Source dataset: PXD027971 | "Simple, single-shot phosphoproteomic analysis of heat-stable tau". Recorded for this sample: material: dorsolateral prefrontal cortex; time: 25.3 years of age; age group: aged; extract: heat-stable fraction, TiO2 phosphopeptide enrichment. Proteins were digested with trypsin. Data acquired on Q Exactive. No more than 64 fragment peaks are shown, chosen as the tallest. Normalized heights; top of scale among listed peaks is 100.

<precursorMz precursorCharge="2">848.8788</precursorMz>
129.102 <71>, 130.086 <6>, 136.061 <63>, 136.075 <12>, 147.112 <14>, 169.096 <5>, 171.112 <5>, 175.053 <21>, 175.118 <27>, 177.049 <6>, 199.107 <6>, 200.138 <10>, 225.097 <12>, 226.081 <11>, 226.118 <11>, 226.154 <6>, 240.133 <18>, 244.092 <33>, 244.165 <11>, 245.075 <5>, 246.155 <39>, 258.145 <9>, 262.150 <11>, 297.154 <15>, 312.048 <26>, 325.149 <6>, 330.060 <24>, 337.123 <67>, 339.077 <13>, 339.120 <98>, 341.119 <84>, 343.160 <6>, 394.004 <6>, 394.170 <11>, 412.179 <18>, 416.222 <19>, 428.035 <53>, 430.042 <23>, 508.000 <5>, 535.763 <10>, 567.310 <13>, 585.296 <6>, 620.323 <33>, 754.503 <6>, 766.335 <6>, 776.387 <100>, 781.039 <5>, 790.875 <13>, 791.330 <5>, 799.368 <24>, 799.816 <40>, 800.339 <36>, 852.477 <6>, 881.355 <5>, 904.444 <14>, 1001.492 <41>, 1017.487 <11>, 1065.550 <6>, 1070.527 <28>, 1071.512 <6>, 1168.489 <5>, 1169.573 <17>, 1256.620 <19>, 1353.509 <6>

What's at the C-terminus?
R, that is, arginine.

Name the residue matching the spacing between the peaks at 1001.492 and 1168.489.
The difference is 166.997, which corresponds to serine (S) with phosphorylation, residue mass 166.998.

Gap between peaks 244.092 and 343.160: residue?
The distance between the peaks is 99.068, which fits the residue mass of valine (V), 99.068.

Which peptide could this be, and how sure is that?
ENVSVS(ph)PQPGSSSVSR (near certain)

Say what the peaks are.
175.118 is y1, 226.081 is b2-H2O, 244.092 is b2, 262.150 is y2, 325.149 is b3-H2O, 343.160 is b3, 412.179 is b4-H2O, 535.763 is y11-H3PO4^2, 585.296 is y12-H3PO4^2, 776.387 is y8, 904.444 is y9, 1001.492 is y10, 1070.527 is y11-H3PO4, 1168.489 is y11, 1256.620 is y13-H3PO4